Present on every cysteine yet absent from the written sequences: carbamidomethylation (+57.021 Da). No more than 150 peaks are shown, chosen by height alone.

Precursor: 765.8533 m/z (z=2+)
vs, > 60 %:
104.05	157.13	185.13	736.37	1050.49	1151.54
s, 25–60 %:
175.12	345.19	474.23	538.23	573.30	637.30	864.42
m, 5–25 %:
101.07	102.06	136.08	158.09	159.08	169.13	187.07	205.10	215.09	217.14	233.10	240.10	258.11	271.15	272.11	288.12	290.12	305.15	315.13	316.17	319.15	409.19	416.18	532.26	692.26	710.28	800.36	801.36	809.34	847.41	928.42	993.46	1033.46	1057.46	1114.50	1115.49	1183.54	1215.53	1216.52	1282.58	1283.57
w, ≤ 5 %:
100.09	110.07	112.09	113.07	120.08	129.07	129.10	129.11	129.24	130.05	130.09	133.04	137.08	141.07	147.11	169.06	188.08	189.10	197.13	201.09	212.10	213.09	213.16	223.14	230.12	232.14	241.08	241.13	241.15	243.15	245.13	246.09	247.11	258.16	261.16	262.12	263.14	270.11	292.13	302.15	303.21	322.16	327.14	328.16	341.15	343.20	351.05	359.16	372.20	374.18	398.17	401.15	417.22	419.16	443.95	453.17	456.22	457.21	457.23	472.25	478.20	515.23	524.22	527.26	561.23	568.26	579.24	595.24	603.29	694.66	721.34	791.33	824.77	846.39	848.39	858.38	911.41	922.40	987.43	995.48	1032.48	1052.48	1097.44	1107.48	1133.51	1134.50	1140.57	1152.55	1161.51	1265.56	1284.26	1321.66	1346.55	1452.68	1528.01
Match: ALMTGEQYVESM(+15.99)R (99%)
Modifications: oxidation on M12; Theoretical neutral mass: 1529.6854 Da; Precursor mass error: +4.3 ppm; Matched intensity: 68%; Protein: 4-hydroxybutyryl-CoA dehydratase/vinylacetyl-CoA-Delta-isomerase (HMPREF9195_01869, A0AA87NQI7); Location: 2-14; Precursor neutral mass: 1529.692 Da
Peaks accounted for: {"101.07": "Q immonium", "102.06": "E immonium", "104.05": "M immonium", "112.09": "R-NH3 immonium", "129.11": "R immonium", "136.08": "Y immonium", "137.08": "Y immonium M+1", "157.13": "a2", "158.09": "y1-NH3", "175.12": "y1", "185.13": "b2", "258.16": "y2-CH4SO", "270.11": "int(TGE-H2O)", "272.11": "int(MTG-H2O)", "288.12": "int(TGE)", "290.12": "int(MTG)", "315.13": "int(GEQ)", "316.17": "b3", "322.16": "y2", "345.19": "y3-CH4SO", "409.19": "y3", "416.18": "int(TGEQ)", "417.22": "b4", "419.16": "int(MTGE)", "456.22": "b5-H2O", "474.23": "b5", "478.20": "int(GEQY)", "538.23": "y4", "573.30": "y5-CH4SO", "603.29": "b6", "637.30": "y5", "721.34": "y12-H2O++", "736.37": "y6-CH4SO", "800.36": "y6", "864.42": "y7-CH4SO", "911.41": "y7-NH3", "928.42": "y7", "993.46": "b9", "1050.49": "y9-CH4SO", "1057.46": "y8", "1097.44": "y9-NH3", "1114.50": "y9", "1151.54": "y10-CH4SO", "1152.55": "y10-CH4SO M+1", "1215.53": "y10", "1346.55": "y11"}

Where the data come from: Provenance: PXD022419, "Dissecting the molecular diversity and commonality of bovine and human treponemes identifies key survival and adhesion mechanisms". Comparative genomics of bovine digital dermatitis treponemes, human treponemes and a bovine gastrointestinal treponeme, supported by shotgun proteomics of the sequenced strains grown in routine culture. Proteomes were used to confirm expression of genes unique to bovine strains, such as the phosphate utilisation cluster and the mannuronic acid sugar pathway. Sample conditions: material: cell pellet. Digestion enzyme: trypsin. Source instrument: Q Exactive.